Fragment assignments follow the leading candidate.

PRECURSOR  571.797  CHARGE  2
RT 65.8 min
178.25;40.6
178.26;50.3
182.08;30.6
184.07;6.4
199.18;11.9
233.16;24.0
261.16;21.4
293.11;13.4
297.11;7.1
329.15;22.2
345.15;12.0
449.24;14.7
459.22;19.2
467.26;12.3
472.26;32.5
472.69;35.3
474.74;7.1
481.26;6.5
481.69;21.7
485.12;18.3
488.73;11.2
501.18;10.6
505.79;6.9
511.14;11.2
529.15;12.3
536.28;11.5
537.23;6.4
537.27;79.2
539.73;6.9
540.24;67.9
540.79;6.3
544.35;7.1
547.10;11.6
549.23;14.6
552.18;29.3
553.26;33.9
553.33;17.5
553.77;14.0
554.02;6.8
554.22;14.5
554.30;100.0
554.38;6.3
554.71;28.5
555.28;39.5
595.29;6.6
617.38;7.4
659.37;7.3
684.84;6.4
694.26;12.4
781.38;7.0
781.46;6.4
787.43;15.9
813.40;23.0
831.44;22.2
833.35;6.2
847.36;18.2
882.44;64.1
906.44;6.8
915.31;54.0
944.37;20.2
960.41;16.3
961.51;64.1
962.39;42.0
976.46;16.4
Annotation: y1 +Y at 182.08 | y2 +Y at 345.15 | y4 +HL at 595.29 | y6 +SV at 781.38 | y7 +T at 882.44 | b2 +FL at 261.16 | b4 +TS at 449.24 | b8 at 961.51 | b8^2 at 481.26 | b8-H2O^2 at 472.26 | a2 at 233.16
Likeliest peptide: FLTSVHLYY
Certainty: almost certain, 99%
Elemental formula: C57H79N11O14 | Explained intensity: 20% | Bonds covered: 6 of 8 | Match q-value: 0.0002 | Protein: Ribonuclease 3 (DROSHA, Q9NRR4) | Taxon: Homo sapiens | Precursor neutral mass: 1141.579 Da | Order not shown by the fragments: F1-L2, H6-L7

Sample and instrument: Source species: Homo sapiens. Experimental condition: material: brain tumor tissue; clinical group: medulloblastoma; extract: HLA class I immunoprecipitation (W6/32). A protease was not used on the sample before the peptides were measured. Run on Orbitrap Fusion Lumos, fragmented with CID.